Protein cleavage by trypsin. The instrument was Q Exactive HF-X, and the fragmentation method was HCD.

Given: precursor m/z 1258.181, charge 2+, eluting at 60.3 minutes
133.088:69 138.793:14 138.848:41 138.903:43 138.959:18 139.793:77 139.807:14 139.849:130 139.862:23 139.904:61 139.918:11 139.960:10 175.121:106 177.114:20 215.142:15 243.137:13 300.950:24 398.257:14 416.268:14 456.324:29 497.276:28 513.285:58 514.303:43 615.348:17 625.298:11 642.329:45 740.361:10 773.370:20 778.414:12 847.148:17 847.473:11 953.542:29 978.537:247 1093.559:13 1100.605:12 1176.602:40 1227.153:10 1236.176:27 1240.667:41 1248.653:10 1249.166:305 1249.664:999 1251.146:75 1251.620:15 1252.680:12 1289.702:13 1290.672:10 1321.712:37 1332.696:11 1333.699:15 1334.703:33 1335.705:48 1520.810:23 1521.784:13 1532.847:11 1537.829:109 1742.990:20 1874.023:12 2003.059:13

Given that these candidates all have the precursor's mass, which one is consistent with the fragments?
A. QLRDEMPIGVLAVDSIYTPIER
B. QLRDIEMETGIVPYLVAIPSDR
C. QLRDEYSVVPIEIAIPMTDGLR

Candidate A. b and y ions that find a matching peak: 16 for A, 5 for B and 6 for C.

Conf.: very strong, 99%
Ion assignments: 175.121 is y1 | 514.303 is y4 | 615.348 is y5 | 778.414 is y6 | 978.537 is y8 | 1093.559 is y9 | 1532.847 is y14 | 1742.990 is y16 | 1874.023 is y17 | 2003.059 is y18 | 398.257 is b3 | 513.285 is b4 | 642.329 is b5 | 773.370 is b6 | 1252.680 is b11 | 1537.829 is b14 | 497.276 is y4-NH3 | 625.298 is b5-NH3 | 1520.810 is b14-NH3 | 1249.166 is p-H2O^2 | 1249.664 is p-NH3^2 | 215.142 is internal IE-CO | 243.137 is internal IE